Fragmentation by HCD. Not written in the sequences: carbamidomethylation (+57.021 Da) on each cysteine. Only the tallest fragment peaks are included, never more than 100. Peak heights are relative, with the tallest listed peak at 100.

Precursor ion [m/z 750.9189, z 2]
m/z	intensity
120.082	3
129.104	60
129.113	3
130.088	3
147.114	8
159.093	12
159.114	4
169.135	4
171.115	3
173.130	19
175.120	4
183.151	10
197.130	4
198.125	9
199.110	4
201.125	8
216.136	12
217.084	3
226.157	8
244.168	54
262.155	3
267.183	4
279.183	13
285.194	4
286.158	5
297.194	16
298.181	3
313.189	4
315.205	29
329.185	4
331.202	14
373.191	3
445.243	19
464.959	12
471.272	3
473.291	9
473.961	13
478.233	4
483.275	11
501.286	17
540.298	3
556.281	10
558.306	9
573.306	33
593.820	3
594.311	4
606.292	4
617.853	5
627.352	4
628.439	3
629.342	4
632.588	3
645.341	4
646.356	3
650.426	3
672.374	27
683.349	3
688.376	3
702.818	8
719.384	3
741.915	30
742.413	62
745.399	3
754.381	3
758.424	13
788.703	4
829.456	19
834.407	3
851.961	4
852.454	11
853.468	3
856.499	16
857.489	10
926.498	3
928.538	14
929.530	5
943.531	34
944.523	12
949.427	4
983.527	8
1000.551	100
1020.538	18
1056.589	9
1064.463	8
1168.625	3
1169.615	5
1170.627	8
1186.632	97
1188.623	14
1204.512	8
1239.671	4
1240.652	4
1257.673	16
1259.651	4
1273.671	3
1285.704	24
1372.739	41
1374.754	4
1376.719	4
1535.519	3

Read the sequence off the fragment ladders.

Converting the precursor at m/z 750.9189 (2+) to neutral mass gives 1499.823 Da.

The y ions, taken from the C-terminus, build up from water plus a proton (19.018):
y1 147.114: +128.096 = K
y2 244.168: +97.054 = P
y3 331.202: +87.034 = S
y4 445.243: +114.041 = N
y5 573.306: +128.063 = Q
y6 672.374: +99.068 = V
y8 856.499: +184.125 = a gap that may be A + L/I (this step gives no order)
y9 943.531: +87.032 = S
y10 1000.551: +57.020 = G
y11 1186.632: +186.081 = W
y12 1285.704: +99.072 = V
y13 1372.739: +87.035 = S
Taking the last y ion from MH+ leaves 128.09 = K

b series, N-terminal residue first, counted from a proton (1.007):
b2 216.136: +215.129 = a gap that may be K + S (this step gives no order)
b3 315.205: +99.069 = V
b4 501.286: +186.081 = W
b5 558.306: +57.020 = G
b6 645.341: +87.035 = S
b7 758.424: +113.083 = L/I
b8 829.456: +71.032 = A
b9 928.538: +99.082 = V
b10 1056.589: +128.051 = Q
b11 1170.627: +114.038 = N
b12 1257.673: +87.046 = S
Mass difference, last b ion to MH+ minus H2O: 225.15 = a gap that may be K + P (this step gives no order)

The matching peptide is KSVWGSLAVQNSPK; 1499.810 Da is its calculated mass. The steps do not tell L from I, so the letters chosen there are not shown by the ladders.

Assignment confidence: 0.99
Assignments: 1000.55: y10, 1186.63: y11, 742.41: prec-NH3²⁺, 129.10: y1-H2O, 244.17: y2, 1372.74: y13, 943.53: y9, 573.31: y5, 741.92: prec-H2O²⁺, 315.21: b3, 672.37: y6, 1285.70: y12, 173.13: SL-CO internal, 829.46: b8, 445.24: y4, 501.29: b4, 297.19: b3-H2O, 856.50: y8, 1257.67: b12, 331.20: y3, 928.54: b9, 758.42: b7, 159.09: imm W, 216.14: b2, 483.28: b4-H2O, 556.28: y5-NH3, 198.13: b2-H2O, 473.29: a4, 1056.59: b10, 558.31: b5, 147.11: y1, 1170.63: b11, 226.16: y2-H2O, 201.13: SL internal, 983.53: y10-NH3, 1169.62: y11-NH3, 286.16: VW internal, 313.19: y3-H2O, 329.19: GSLA internal, 645.34: b6, 199.11: b2-NH3, 1240.65: b12-NH3, 1239.67: b12-H2O, 629.34: b12²⁺, 1168.63: y11-H2O, 373.19: SVW internal, 298.18: b3-NH3, 593.82: y11²⁺, 130.09: y1-NH3, 540.30: b5-H2O, 171.12: AV internal, 926.50: y9-NH3